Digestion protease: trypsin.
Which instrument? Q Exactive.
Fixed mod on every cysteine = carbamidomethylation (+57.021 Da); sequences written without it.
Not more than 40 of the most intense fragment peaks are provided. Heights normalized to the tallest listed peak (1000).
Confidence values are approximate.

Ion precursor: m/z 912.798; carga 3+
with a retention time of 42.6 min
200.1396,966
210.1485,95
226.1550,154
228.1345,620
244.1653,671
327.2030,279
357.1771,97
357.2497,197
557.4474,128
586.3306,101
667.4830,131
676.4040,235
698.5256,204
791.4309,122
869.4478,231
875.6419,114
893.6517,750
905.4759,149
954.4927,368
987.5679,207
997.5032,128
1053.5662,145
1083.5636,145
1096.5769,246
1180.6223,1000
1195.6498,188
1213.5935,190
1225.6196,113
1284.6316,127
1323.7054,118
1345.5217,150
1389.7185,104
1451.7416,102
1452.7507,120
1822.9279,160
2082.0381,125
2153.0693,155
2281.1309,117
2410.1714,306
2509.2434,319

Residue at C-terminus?
Lysine (K).

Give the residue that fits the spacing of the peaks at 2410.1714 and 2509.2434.
Observed 99.0720, residue mass 99.0684, matched to valine (V).

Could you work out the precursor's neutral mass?
2735.372 Da, where the mass equals 3 times (m/z − 1.00728).

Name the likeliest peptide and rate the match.
NIVEQAAVRDVQEACVYDGYVLPK, probability 0.99

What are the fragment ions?
a2 = 200.1396 | y2-H2O = 226.1550 | b2 = 228.1345 | y2 = 244.1653 | b3 = 327.2030 | internal VEQ = 357.1771 | y3 = 357.2497 | y6 = 676.4040 | y7 = 791.4309 | y8 = 954.4927 | y9 = 1053.5662 | b10 = 1096.5769 | b11 = 1195.6498 | y10 = 1213.5935 | y11 = 1284.6316 | b12 = 1323.7054 | b13 = 1452.7507 | y18 = 2082.0381 | y19 = 2153.0693 | y20 = 2281.1309 | y21 = 2410.1714 | y22 = 2509.2434

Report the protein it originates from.
40S ribosomal protein S26 (LOC112293001, A9TYP2, Physcomitrium patens), residues 43 to 66; number of other genes with the same peptide: 2.

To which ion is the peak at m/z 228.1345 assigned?
Ion: b2. m/z: 228.1345. Corresponds to the first 2 residues (NI), charge 1+.